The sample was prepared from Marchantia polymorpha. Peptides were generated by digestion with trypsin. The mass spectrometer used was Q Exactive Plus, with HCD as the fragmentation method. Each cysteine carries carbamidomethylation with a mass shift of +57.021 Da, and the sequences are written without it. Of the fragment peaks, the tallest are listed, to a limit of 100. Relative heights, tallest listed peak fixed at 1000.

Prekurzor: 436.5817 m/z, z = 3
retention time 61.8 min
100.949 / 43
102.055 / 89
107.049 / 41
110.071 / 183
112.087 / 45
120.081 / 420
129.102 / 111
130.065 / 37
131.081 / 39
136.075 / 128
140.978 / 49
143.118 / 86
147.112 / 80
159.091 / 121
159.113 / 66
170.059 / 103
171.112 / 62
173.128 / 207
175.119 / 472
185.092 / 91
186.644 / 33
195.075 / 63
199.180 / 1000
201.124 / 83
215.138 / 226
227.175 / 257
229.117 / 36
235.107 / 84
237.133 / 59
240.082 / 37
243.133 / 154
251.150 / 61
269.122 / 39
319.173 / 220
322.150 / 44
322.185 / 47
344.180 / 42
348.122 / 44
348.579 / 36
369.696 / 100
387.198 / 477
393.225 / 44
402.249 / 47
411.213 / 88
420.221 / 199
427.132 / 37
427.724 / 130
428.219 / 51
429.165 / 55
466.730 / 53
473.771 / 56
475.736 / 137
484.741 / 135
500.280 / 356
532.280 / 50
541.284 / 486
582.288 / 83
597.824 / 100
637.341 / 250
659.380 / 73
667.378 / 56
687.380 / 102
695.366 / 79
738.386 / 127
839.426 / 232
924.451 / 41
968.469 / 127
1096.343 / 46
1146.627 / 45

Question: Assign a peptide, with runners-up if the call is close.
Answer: LILETTHLPDR (confidence 99%)

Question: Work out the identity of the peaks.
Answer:
ion	m/z
a2	199.180
y9++	541.284
y3	387.198
y1	175.119
y4	500.280
b2	227.175
y5	637.341
y7	839.426
internal LE-CO	215.138
y5++	319.173
y7++	420.221
imm H	110.071
internal LE	243.133
y8-H2O++	475.736
y8++	484.741
y6	738.386
y8	968.469
y6++	369.696
y10++	597.824
imm E	102.055
y7-H2O++	411.213
internal HL	251.150
y9-H2O++	532.280
imm R-NH3	112.087
internal LET	344.180

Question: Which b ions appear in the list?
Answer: b2.